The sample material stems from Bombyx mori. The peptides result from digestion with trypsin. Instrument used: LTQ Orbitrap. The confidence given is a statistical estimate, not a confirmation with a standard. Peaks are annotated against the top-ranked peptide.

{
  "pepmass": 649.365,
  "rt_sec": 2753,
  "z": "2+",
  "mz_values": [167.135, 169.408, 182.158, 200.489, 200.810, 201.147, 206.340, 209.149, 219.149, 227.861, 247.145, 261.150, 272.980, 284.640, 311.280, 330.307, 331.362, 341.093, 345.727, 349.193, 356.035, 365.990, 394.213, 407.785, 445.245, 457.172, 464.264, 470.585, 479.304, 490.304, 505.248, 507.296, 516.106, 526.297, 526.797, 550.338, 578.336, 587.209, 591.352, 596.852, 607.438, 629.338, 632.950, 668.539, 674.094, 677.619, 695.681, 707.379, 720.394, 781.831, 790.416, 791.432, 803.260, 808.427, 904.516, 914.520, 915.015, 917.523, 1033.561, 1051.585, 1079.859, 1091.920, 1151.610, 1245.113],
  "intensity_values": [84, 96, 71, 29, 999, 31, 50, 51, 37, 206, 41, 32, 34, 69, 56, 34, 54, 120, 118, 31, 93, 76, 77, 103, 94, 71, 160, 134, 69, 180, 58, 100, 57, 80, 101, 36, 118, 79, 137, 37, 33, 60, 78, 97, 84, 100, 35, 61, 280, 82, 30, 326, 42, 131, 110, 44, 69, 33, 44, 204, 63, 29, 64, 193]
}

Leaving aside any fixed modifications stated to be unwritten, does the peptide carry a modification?
Modified: yes (deamidation on Q6).

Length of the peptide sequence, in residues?
The peptide has 11 residues.

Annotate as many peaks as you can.
- y4, 490.304
- y5 +T, 591.352
- y6 +Q[+0.9840], 720.394
- y7 +A, 791.432
- y8 +L, 904.516
- y9 +F, 1051.585
- y9++, 526.297
- b2 +FV, 247.145
- b3 +F, 394.213
- b4 +L, 507.296
- b5 +A, 578.336
- b6 +Q[+0.9840], 707.379
- b7 +T, 808.427
- b10 +PFV, 1151.610
- b7-H2O, 790.416
- a2, 219.149
- a4, 479.304
- a5, 550.338
- int TPFV, 445.245
- y9++ isotope, 526.797

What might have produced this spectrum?
FVFLAQ[+0.9840]TPFVK
Estimated confidence: very strong, 99%
Could also be: -

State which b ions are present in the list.
b2, b3, b4, b5, b6, b7 and b10.